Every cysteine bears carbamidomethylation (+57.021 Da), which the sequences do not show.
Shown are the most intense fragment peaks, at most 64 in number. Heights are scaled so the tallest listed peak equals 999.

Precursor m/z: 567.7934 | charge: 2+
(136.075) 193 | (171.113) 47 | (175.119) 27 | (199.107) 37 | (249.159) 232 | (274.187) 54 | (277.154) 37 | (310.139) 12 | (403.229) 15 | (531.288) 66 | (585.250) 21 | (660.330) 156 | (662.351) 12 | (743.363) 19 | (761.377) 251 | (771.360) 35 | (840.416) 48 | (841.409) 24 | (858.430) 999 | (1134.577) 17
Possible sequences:
  YLPTEQEVR (prob. 0.99)
Chemical formula: C50H79N13O17
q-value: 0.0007
Observed mass: 1133.572 Da
Fragment annotation: 136.075 -> imm(Y) | 171.113 -> int(PT-CO) | 175.119 -> y1 | 199.107 -> int(PT) | 249.159 -> a2 | 274.187 -> y2 | 277.154 -> b2 | 403.229 -> y3 | 531.288 -> y4 | 585.250 -> int(PTEQE) | 660.330 -> y5 | 743.363 -> y6-H2O | 761.377 -> y6 | 840.416 -> y7-H2O | 841.409 -> y7-NH3 | 858.430 -> y7 | 1134.577 -> parent

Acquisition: Peptides were generated by digestion with trypsin. Acquired on Orbitrap Fusion Lumos.